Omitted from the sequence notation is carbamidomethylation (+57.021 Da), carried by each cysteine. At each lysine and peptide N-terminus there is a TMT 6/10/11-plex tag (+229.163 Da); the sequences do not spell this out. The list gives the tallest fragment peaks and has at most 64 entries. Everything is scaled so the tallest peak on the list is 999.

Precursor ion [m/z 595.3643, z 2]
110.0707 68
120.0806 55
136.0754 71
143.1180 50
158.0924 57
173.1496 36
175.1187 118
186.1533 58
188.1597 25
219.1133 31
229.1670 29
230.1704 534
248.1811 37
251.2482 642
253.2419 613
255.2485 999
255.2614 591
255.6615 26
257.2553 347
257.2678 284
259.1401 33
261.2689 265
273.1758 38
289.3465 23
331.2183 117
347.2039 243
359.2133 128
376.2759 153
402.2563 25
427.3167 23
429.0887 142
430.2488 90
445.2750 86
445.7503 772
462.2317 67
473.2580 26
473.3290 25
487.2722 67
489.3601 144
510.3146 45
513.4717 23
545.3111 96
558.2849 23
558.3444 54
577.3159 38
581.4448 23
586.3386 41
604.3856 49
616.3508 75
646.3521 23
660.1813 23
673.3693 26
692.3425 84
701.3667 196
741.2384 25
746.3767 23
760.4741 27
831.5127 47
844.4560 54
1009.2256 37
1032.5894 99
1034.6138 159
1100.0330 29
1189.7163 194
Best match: EAGVDLK - 90%
Mods: only the fixed ones
Mass error: +1.7 ppm
Share of listed intensity explained: 22%
Cleavages seen: 6 of 6
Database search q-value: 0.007
Protein: Sulfurtransferase (A0A3Q2FFJ3)
Residues: 233-239
Measured neutral mass: 1188.714 Da
Stretches of unproven order: none
Fragment annotation: y1 376.28, y2 489.36, y3 604.39, y5 760.47, y6 831.51, b1 359.21, b2 430.25, b3 487.27, b4 586.34, b5 701.37, a1 331.22, a2 402.26, a4 558.34, a5 673.37, precursor 1189.72, cleaved tag 230.17

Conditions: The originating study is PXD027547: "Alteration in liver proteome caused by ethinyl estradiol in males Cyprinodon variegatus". Organism(s): Cyprinodon variegatus. Sample conditions: run type: fraction series; material: liver; sex: male; TMT mix: 5 ethinyl estradiol 100 ng/L pools and 5 solvent control (DMSO) pools; time: 7 days exposure. The protease used was trypsin. Instrument: LTQ Orbitrap Elite.